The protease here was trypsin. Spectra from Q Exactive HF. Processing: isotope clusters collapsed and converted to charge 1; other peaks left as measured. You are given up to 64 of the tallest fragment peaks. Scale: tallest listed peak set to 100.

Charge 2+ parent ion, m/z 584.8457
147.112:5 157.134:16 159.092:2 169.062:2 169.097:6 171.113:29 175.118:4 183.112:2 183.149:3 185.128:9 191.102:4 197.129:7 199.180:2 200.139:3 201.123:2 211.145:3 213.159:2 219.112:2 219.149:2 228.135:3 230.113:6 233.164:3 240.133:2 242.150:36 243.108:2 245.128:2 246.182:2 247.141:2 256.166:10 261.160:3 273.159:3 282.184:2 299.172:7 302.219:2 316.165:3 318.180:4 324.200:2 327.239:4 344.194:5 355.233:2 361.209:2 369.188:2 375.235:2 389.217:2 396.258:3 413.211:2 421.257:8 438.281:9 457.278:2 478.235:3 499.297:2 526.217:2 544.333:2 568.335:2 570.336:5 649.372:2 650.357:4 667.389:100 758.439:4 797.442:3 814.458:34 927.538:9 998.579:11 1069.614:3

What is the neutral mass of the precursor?
It comes to 1167.677 Da, via (m/z − 1.00728) × 2.

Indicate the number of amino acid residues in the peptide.
12 residues in total.

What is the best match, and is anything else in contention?
VAALFPALRPGG, probability 99%

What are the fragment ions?
y7 = 667.389, b3 = 242.150, y8 = 814.458, b2 = 171.113, int. AL-CO = 157.134, y10 = 998.579, int. AAL = 256.166, int. PALR = 438.281, int. AL = 185.128, y9 = 927.538, int. PA = 169.097, y3 = 230.113, y6 = 570.336, a4 = 327.239, y7-NH3 = 650.357, int. LF-CO = 233.164, y11 = 1069.614, int. FPA = 316.165, int. LF = 261.160, y5 = 499.297, b4 = 355.233, int. FP = 245.128, y4-NH3 = 369.188

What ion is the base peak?
Ion y7 is the peak at m/z 667.389: the last 7 residues (PALRPGG), charge 1+.

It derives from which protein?
Sequestosome-1 (SQSTM1, Q13501), residues 51 to 62.